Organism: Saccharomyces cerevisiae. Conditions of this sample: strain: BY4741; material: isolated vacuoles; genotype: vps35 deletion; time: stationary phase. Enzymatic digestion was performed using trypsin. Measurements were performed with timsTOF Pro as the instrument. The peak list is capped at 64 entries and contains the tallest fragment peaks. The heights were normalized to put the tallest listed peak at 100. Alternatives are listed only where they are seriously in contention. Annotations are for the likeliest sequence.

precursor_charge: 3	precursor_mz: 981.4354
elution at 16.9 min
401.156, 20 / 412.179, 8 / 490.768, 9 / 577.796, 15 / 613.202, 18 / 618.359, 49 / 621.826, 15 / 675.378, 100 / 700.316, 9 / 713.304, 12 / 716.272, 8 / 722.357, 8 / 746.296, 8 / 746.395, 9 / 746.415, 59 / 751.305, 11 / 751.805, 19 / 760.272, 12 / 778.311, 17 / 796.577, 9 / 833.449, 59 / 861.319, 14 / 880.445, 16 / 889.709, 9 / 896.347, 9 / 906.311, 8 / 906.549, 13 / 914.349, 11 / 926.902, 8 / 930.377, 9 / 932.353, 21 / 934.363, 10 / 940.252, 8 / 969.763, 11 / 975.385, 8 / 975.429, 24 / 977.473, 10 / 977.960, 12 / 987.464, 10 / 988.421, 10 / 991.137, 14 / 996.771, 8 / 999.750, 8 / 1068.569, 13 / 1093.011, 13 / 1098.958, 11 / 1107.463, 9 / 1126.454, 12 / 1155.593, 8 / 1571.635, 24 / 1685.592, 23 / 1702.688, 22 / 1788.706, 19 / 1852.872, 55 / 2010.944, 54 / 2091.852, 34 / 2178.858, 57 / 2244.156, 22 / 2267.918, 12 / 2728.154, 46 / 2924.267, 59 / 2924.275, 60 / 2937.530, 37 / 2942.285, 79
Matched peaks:
| m/z | ion |
|---|---|
| 412.179 | int. PNEA |
| 490.768 | y9²⁺ |
| 577.796 | y11²⁺ |
| 618.359 | y5 |
| 675.378 | y6 |
| 746.415 | y7 |
| 760.272 | b7 |
| 833.449 | y8 |
| 861.319 | b8 |
| 914.349 | b9-H2O |
| 932.353 | b9 |
| 975.429 | parent-H2O³⁺ |
| 977.473 | y19²⁺ |
| 1788.706 | b18 |
| 1852.872 | y18 |
| 2010.944 | y20 |
| 2091.852 | b21-H2O |
| 2178.858 | b22-H2O |
| 2267.918 | b23 |
| 2942.285 | parent |
Best match: DAQSNDETAGTPNEAAESSSFSAGPNFIK
Certainty: 90%
Share of listed intensity explained: 50%
Cleavages seen: 11 of 28
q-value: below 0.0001
Residues the ladder does not order: D1-E7, P12-S18, P25-K29